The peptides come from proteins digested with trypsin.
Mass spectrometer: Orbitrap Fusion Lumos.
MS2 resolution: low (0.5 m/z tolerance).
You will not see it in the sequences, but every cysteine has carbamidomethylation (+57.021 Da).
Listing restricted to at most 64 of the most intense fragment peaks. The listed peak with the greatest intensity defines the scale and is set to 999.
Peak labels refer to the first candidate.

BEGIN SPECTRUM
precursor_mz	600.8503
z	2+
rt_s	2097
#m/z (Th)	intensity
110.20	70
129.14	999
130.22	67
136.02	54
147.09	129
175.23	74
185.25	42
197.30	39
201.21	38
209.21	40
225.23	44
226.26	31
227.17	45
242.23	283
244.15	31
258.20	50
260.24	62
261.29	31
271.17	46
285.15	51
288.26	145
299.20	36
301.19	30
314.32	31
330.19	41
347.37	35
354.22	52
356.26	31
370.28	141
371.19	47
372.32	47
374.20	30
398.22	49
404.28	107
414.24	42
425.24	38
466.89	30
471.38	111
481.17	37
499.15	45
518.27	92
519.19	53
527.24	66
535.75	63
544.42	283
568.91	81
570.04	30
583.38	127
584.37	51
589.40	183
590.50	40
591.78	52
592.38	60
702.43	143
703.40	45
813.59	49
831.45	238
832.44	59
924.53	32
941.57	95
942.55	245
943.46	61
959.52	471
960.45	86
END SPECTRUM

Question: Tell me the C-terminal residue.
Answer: The residue is lysine (K).

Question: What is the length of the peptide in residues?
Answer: 11 residues in total.

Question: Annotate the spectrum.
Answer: 147.09 is y1 +K; 260.24 is y2 +L; 347.37 is y3 +S; 404.28 is y4 +G; 518.27 is y5 +N; 589.40 is y6 +A; 702.43 is y7 +L; 831.45 is y8 +E; 959.52 is y9 +Q; 544.42 is y10²⁺ +K; 242.23 is b2 +LK; 370.28 is b3 +Q; 941.57 is b9; 129.14 is y1-H2O; 330.19 is y3-NH3; 942.55 is y9-NH3; 225.23 is b2-NH3; 924.53 is b9-NH3; 371.19 is b3 13C; 590.50 is y6 13C; 703.40 is y7 13C; 832.44 is y8 13C; 943.46 is y9-NH3 13C; 960.45 is y9 13C

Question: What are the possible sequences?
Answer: LKQELANGSLK
How sure: 99%
Not ruled out: none close